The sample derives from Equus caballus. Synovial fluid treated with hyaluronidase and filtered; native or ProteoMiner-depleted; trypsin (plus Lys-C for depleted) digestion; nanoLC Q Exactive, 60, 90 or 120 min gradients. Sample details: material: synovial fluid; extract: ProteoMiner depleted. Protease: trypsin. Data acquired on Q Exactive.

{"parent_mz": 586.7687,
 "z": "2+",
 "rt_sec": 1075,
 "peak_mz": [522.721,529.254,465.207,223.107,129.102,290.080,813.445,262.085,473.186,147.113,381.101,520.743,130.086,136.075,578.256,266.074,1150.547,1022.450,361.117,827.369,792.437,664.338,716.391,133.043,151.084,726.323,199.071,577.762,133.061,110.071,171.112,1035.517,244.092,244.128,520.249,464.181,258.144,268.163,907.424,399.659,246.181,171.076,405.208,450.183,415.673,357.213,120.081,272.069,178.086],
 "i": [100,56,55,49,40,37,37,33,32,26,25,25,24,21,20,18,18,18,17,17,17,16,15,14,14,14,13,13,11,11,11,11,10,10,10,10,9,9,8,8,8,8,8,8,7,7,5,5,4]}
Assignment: DQDFNREVK and a sodium ion in place of a proton (+21.982 Da), position not fixed by the fragments (prob. 90%)
Source protein: Prothrombin (F2, F7BFJ1); Protein's organism: Equus caballus
Fragment ions: 147.113 y1 | 246.181 y2 | 792.437 y6 | 1035.517 y8 | 266.074 b2 | 381.101 b3 | 399.659 b6++ | 464.181 b7++ | 129.102 y1-H2O | 130.086 y1-NH3 | 357.213 y3-H2O | 577.762 precursor-H2O++ | 578.256 precursor-NH3++ | 120.081 imm. F